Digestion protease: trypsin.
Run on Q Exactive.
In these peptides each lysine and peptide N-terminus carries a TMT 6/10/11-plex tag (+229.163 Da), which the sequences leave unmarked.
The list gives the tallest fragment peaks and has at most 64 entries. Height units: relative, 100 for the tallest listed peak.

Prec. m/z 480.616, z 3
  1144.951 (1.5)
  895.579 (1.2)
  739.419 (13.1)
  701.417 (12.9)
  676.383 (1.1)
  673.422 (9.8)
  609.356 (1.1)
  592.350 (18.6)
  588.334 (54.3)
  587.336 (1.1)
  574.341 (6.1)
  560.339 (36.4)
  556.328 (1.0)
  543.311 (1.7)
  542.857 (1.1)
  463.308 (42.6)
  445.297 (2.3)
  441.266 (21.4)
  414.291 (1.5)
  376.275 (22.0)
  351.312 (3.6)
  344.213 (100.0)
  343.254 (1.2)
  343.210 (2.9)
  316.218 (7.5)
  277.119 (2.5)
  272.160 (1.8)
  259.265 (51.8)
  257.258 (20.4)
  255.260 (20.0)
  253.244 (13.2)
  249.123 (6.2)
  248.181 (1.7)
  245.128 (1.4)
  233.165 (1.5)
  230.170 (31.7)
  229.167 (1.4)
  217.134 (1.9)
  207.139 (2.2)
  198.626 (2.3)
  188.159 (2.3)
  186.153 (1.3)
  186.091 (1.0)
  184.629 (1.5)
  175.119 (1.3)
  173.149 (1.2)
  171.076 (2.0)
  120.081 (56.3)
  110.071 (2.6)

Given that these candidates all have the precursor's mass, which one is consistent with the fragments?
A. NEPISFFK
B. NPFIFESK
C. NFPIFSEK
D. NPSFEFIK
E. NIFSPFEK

The answer is B, NPFIFESK.

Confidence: 0.99
Fragment annotation: 120.081: F immonium, 217.134: int PF-CO, 230.170: whole tag, 245.128: int PF, 249.123: int FE-CO, 277.119: int FE, 316.218: a1, 344.213: b1, 376.275: y1, 441.266: b2, 445.297: y2-H2O, 463.308: y2, 560.339: a3, 574.341: y3-H2O, 588.334: b3, 592.350: y3, 673.422: a4, 701.417: b4, 739.419: y4